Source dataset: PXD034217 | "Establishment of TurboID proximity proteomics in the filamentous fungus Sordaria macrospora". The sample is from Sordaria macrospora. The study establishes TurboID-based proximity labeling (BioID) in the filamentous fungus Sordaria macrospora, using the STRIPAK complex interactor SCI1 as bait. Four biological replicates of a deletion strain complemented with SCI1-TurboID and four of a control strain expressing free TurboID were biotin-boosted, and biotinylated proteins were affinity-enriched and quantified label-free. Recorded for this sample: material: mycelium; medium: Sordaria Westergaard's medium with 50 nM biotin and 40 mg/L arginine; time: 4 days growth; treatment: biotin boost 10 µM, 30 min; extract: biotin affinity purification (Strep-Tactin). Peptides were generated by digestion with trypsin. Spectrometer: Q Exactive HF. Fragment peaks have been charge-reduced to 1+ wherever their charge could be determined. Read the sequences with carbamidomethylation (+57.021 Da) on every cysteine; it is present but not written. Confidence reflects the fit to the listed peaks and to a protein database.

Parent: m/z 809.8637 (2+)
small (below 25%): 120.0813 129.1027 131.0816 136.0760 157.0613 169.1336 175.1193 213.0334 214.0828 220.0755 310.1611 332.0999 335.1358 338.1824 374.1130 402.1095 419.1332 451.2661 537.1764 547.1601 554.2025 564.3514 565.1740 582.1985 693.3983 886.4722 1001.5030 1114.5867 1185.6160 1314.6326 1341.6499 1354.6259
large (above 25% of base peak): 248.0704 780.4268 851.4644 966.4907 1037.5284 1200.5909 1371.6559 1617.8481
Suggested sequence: SCGNYADASELLYR
Conf.: confident, 99%
Chemical formula: C68H103N19O25S; Calculated mass: 1617.7093 Da; Error: +2.2 ppm; Intensity explained: 75%; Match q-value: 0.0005; From protein: Eukaryotic translation initiation factor 3 subunit E (INT6, A0A8S9A3I4); Taxon: Sordaria macrospora; Precursor neutral mass: 1617.713 Da; Specificity: one end was not made by the enzyme; Order not shown by the fragments: S1-C2
What each peak is: immonium Y at 136.0760, y1 at 175.1193, a2 at 220.0755, b2 at 248.0704, internal-CGN at 332.0999, internal-GNY at 335.1358, y2 at 338.1824, b4-NH3 at 402.1095, b4 at 419.1332, y3 at 451.2661, a5 at 554.2025, y4 at 564.3514, b5-NH3 at 565.1740, b5 at 582.1985, y5 at 693.3983, y6 at 780.4268, y7 at 851.4644, y8 at 966.4907, y9 at 1037.5284, y10 at 1200.5909, y11 at 1314.6326, y12-NH3 at 1354.6259, y12 at 1371.6559